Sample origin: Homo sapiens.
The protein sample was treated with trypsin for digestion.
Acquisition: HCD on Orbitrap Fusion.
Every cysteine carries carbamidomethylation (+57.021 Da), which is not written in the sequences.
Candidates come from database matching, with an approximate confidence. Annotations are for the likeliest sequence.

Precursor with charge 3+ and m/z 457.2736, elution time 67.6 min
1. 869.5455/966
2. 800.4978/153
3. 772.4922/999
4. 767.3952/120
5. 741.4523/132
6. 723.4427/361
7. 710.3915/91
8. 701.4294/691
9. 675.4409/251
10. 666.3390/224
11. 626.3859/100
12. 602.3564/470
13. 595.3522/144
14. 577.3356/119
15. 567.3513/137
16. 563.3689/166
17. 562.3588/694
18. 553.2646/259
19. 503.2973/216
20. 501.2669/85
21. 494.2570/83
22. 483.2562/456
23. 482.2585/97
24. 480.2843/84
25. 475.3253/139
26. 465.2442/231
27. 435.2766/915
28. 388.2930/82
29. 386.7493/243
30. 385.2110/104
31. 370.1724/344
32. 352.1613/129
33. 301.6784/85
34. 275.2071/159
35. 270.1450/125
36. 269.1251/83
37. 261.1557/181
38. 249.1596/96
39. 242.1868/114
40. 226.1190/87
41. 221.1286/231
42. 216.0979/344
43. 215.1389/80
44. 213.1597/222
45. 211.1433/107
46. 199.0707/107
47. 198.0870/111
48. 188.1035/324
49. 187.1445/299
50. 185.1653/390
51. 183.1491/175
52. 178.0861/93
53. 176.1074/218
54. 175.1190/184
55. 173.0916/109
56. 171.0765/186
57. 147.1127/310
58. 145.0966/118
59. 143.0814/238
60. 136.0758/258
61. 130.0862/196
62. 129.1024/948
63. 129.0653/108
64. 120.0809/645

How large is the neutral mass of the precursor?
Using (m/z − 1.00728) × 3, the mass is 1368.799 Da.

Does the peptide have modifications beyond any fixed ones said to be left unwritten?
None.

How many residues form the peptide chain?
Its length is 13 residues.

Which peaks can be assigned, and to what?
147.1127: y1; 275.2071: y2; 388.2930: y3; 475.3253: y4; 562.3588: y5; 675.4409: y6; 772.4922: y7; 386.7493: y7++; 869.5455: y8; 435.2766: y8++; 216.0979: b2; 501.2669: b5; 129.1024: y1-H2O; 130.0862: y1-NH3; 198.0870: b2-H2O; 199.0707: b2-NH3; 269.1251: b3-H2O; 370.1724: b4-H2O; 483.2562: b5-H2O; 188.1035: a2; 145.0966: TA-CO internal; 173.0916: TA internal; 183.1491: IP-CO internal; 187.1445: TI-CO internal; 211.1433: IP internal; 215.1389: TI internal; 242.1868: LK internal; 385.2110: PISS internal; 482.2585: PPISS internal; 626.3859: PISSLK internal

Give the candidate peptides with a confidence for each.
{"NTATIPPISSLKK": 0.99}

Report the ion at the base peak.
Assignment for m/z 772.4922: y7, i.e. the last 7 residues (PISSLKK), charge 1+.